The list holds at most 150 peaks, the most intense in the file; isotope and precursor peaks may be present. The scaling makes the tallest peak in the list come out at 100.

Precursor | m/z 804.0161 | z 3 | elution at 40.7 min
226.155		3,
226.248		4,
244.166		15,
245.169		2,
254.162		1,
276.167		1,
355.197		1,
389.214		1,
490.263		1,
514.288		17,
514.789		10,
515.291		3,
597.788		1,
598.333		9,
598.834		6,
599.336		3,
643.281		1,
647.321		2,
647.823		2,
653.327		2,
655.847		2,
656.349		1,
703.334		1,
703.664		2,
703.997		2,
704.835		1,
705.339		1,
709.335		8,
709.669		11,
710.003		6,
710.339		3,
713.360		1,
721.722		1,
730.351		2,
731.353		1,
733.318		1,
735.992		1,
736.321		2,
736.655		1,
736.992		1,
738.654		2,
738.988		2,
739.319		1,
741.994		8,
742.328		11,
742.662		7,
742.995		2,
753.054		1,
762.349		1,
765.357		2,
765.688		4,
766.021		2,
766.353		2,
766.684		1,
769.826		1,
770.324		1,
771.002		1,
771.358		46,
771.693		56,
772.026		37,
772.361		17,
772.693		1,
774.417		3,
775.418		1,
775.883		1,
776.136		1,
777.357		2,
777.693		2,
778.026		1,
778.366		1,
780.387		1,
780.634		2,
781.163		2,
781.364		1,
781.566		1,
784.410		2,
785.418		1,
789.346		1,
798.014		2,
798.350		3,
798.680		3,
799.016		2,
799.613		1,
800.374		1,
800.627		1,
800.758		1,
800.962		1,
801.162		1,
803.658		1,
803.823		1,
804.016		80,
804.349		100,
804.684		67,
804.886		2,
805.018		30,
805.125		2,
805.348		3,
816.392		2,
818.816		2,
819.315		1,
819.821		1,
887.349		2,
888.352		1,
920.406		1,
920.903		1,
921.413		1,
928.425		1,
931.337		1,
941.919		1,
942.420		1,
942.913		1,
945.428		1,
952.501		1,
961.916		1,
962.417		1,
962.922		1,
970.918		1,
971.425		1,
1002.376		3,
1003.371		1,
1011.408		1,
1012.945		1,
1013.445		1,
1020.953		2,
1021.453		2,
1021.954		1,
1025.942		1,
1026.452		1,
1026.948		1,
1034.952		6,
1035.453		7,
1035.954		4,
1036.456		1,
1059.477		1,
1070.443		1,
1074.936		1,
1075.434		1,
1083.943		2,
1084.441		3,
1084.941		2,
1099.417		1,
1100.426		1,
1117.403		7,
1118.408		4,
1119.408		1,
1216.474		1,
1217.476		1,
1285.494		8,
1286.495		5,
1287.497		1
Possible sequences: {"ADQRGDEDDDVS[+79.9663]PRPFGTQPK": "very strong, 99%"}
Molecular formula: C96H149N30O41P
Calculated monoisotopic mass: 2409.0234 Da
Mass error: +1.3 ppm
Explained intensity: 84%
Backbone bonds with an ion: 9 of 20
Precursor neutral mass: 2409.026 Da
Stretches of unproven order: A1-D2, Q3-D6, E7-D8, P13-R14, P15-Q19, P20-K21
Annotated peaks: 244.166 = y2 | 774.417 = y7 | 514.288 = y9(2+) | 597.788 = y10(2+) | 647.321 = y11(2+) | 704.835 = y12(2+) | 762.349 = y13(2+) | 741.994 = y19(3+) | 643.281 = b6 | 887.349 = b8 | 1002.376 = b9 | 1117.403 = b10 | 1216.474 = b11 | 818.816 = b14(2+) | 1083.943 = b19(2+) | 226.155 = y2-H2O | 355.197 = y3-NH3 | 598.333 = y11-H3PO4(2+) | 655.847 = y12-H3PO4(2+) | 713.360 = y13-H3PO4(2+) | 1285.494 = b12-H3PO4 | 769.826 = b14-H3PO4(2+) | 920.406 = b17-H3PO4(2+) | 970.918 = b18-H3PO4(2+) | 1034.952 = b19-H3PO4(2+) | 1074.936 = b19-H2O(2+) | 771.358 = precursor-H3PO4(3+) | 798.014 = precursor-H2O(3+) | 804.016 = precursor(3+) | 254.162 = int(PR) | 656.349 = int(PRPFGT) | 245.169 = y2 13C | 514.789 = y9(2+) 13C | 515.291 = y9(2+) 13C2 | 598.834 = y11-H3PO4(2+) 13C | 599.336 = y11-H3PO4(2+) 13C2 | 647.823 = y11(2+) 13C | 705.339 = y12(2+) 13C | 742.328 = y19(3+) 13C | 742.662 = y19(3+) 13C2 | 742.995 = y19(3+) 13C3 | 770.324 = b14-H3PO4(2+) 13C | 771.693 = precursor-H3PO4(3+) 13C | 772.026 = precursor-H3PO4(3+) 13C2 | 772.361 = precursor-H3PO4(3+) 13C3 | 775.418 = y7 13C | 798.350 = precursor-H2O(3+) 13C | 798.680 = precursor-H2O(3+) 13C2 | 799.016 = precursor-H2O(3+) 13C3 | 804.349 = precursor(3+) 13C | 804.684 = precursor(3+) 13C2 | 805.018 = precursor(3+) 13C3 | 819.315 = b14(2+) 13C | 819.821 = b14(2+) 13C2 | 888.352 = b8 13C | 920.903 = b17-H3PO4(2+) 13C | 921.413 = b17-H3PO4(2+) 13C2 | 971.425 = b18-H3PO4(2+) 13C | 1003.371 = b9 13C | 1035.453 = b19-H3PO4(2+) 13C | 1035.954 = b19-H3PO4(2+) 13C2 | 1036.456 = b19-H3PO4(2+) 13C3 | 1075.434 = b19-H2O(2+) 13C | 1084.441 = b19(2+) 13C | 1084.941 = b19(2+) 13C2 | 1118.408 = b10 13C | 1119.408 = b10 13C2 | 1217.476 = b11 13C | 1286.495 = b12-H3PO4 13C | 1287.497 = b12-H3PO4 13C2

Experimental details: The sample comes from Arabidopsis thaliana. The sample: strain: Col-0; genotype: wild type; material: shoot; treatment: abscisic acid (ABA); dose: 50 µM; time: 90 min; extract: phosphopeptide enrichment (HAMMOC). The proteins had been digested by trypsin. MS2 spectra: HCD, acquired on Q Exactive.